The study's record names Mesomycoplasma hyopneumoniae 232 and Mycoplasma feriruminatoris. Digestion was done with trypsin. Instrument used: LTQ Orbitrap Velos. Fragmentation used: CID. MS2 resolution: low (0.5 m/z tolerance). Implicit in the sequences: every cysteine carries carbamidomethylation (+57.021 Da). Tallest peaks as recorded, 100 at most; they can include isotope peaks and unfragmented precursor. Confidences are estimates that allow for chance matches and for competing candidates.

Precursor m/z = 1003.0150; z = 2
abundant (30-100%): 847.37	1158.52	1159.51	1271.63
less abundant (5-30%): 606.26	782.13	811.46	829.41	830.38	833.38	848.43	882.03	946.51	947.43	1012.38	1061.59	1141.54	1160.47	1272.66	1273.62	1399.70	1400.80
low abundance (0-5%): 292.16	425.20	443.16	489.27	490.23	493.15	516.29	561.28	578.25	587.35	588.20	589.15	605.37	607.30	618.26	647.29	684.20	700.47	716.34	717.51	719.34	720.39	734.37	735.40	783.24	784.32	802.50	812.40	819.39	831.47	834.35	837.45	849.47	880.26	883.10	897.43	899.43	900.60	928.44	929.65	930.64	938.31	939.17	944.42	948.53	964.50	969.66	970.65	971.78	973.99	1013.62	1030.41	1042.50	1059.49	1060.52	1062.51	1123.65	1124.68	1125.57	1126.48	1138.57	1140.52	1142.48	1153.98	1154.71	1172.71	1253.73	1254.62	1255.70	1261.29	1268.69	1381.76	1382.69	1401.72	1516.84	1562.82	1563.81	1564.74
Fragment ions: 489.27 (y4) | 618.26 (y5) | 719.34 (y6) | 833.38 (y7) | 946.51 (y8) | 1061.59 (y9) | 1158.52 (y10) | 1271.63 (y11) | 1399.70 (y12) | 700.47 (y12^2) | 1562.82 (y13) | 782.13 (y13^2) | 882.03 (y15^2) | 443.16 (b4) | 606.26 (b5) | 734.37 (b6) | 847.37 (b7) | 1059.49 (b9) | 1172.71 (b10) | 1140.52 (y10-18) | 1141.54 (y10-17) | 1253.73 (y11-18) | 1381.76 (y12-18) | 1382.69 (y12-17) | 425.20 (b4-18) | 588.20 (b5-18) | 716.34 (b6-18) | 829.41 (b7-18) | 819.39 (a7) | 490.23 (y4 M+1) | 589.15 (b5-18 M+1) | 607.30 (b5 M+1) | 717.51 (b6-18 M+1) | 720.39 (y6 M+1) | 735.40 (b6 M+1) | 834.35 (y7 M+1) | 848.43 (b7 M+1) | 947.43 (y8 M+1) | 1060.52 (b9 M+1) | 1062.51 (y9 M+1) | 1142.48 (y10-17 M+1) | 1159.51 (y10 M+1) | 1272.66 (y11 M+1) | 1400.80 (y12 M+1) | 1563.81 (y13 M+1)
Sequence: EIAEYKLPDLNTENLDK 99%
PTMs: none
Molecular formula: C88H141N21O32
Precursor mass error: +5.1 ppm
Matched intensity: 76%
Bonds covered: 11 of 16
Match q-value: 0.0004
Source protein: Large ribosomal subunit protein uL11 (rplK, Q600J6)
Organism: Mesomycoplasma hyopneumoniae
Observed mass: 2004.015 Da
Order not shown by the fragments: E1-I2, A3-E4, N14-K17